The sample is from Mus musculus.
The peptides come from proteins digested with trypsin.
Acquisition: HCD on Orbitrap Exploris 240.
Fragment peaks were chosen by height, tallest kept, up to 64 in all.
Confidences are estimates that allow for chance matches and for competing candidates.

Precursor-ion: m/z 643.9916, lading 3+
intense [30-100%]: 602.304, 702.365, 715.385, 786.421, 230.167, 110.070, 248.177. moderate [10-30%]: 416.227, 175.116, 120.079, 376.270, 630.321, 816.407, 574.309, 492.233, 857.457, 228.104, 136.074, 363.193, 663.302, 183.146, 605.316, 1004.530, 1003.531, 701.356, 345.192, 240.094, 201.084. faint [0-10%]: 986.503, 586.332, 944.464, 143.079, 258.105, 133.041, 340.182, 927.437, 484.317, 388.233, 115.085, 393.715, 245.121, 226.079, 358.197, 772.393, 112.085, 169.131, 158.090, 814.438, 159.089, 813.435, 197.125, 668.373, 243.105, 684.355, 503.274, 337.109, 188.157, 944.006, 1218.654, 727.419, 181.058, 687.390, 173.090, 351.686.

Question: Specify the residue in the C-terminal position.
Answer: It is arginine (R).

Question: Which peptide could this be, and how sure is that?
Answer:
* (+229.16)-DAWIAAEQNPIETSR (0.99)

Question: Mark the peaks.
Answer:
R-NH3 immonium: 112.085
int AA-CO: 115.085
int AA: 143.079
y1-NH3+: 158.090
W immonium: 159.089
int AE-CO: 173.090
y1+: 175.116
int AE: 201.084
whole tag: 230.167
int EQ-H2O: 240.094
int QN: 243.105
y2-NH3+: 245.121
int EQ: 258.105
int PIE: 340.182
b1+: 345.192
y6++: 351.686
y3+: 363.193
a2+: 388.233
b2+: 416.227
y4+: 492.233
a3+: 574.309
b3+: 602.304
y5+: 605.316
y6-H2O+: 684.355
a4+: 687.390
y6+: 702.365
b4+: 715.385
b5+: 786.421
y7+: 816.407
b6+: 857.457
y8-NH3+: 927.437
y8+: 944.464
b7+: 986.503